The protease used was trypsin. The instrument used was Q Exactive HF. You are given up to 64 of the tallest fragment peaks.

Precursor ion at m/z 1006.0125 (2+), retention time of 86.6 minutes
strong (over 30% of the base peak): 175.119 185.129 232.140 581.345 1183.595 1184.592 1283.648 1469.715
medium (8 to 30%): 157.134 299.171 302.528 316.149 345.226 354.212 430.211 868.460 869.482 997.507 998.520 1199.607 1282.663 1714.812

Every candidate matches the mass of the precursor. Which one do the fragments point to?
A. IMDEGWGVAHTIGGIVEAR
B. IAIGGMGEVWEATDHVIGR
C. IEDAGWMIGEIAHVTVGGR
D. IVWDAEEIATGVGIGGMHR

B: IAIGGMGEVWEATDHVIGR.

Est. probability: 0.99
Fragment assignments: 157.134 a2 | 175.119 y1 | 185.129 b2 | 232.140 y2 | 299.171 int AIGG | 345.226 y3 | 581.345 y5 | 868.460 y8 | 997.507 y9 | 1183.595 y10 | 1282.663 y11